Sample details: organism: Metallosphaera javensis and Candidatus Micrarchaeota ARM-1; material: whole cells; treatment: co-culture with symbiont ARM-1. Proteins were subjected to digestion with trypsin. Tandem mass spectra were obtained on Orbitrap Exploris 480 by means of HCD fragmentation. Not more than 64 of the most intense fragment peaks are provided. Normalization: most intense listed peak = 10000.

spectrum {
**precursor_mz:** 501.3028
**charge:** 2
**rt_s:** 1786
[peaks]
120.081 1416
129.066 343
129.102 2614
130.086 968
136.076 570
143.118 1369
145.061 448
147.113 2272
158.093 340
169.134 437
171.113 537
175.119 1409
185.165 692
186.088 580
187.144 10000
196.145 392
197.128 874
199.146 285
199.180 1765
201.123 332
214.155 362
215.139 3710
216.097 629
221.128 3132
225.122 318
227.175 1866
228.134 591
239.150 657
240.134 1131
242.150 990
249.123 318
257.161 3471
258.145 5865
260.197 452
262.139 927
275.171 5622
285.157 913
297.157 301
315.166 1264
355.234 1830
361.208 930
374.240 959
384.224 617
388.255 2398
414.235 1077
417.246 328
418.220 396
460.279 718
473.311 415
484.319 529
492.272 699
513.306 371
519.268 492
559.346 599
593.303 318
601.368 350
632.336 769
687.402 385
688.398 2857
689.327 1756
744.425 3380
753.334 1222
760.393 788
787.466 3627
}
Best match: TLVSQVVQK, confident
Chemical formula: C44H80N12O14
Calculated monoisotopic mass: 1000.5917 Da
Measured neutral mass: 1000.591 Da
Assigned peaks: 129.10 y1-H2O; 130.09 y1-NH3; 147.11 y1; 187.14 a2; 197.13 b2-H2O; 199.15 internal-VV; 215.14 b2; 216.10 internal-SQ; 228.13 internal-QV; 257.16 y2-H2O; 258.15 y2-NH3; 275.17 y2; 374.24 y3; 414.24 internal-VSQV; 473.31 y4; 601.37 y5; 688.40 y6; 787.47 y7
Further peaks fit a co-eluting peptide: SGIGQVVVDK, charge 2, m/z 501.28; its peaks: 145.06 b2; 262.14 y2; 315.17 b4; 361.21 y3; 460.28 y4; 559.35 y5; 687.40 y6; 744.43 y7